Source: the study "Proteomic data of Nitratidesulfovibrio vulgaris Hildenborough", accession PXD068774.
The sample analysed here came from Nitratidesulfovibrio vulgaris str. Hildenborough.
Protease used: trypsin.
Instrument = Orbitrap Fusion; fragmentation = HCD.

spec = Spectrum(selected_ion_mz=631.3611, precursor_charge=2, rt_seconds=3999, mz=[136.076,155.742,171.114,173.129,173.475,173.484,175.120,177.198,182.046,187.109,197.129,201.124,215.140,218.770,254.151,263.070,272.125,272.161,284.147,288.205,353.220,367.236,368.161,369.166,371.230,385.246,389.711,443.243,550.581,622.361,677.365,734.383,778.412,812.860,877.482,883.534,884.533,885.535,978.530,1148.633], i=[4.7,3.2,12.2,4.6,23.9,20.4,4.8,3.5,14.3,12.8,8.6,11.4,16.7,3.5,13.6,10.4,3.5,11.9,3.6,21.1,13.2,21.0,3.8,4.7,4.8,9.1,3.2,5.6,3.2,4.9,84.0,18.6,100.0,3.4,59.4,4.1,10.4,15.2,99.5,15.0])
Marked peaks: {"175.120": "y1", "288.205": "y2", "677.365": "y5", "778.412": "y6", "389.711": "y6++", "877.482": "y7", "978.530": "y8", "1148.633": "y10", "171.114": "b2", "385.246": "b4", "367.236": "b4-H2O", "622.361": "p-H2O++", "173.129": "internal TV-CO", "197.129": "internal IT-H2O", "201.124": "internal TV", "215.140": "internal IT", "254.151": "internal GIT-H2O", "272.161": "internal GIT", "371.230": "internal GITV", "136.076": "imm(Y)"}
Likeliest peptide: LGITVTPYELR
Estimated confidence: confident, 99%
Molecular formula: C58H96N14O17
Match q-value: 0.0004
From protein: Periplasmic chaperone PpiD (DVU_1065, Q72D64)
Species: Nitratidesulfovibrio vulgaris
Order not fixed by the main ion series: P7-E9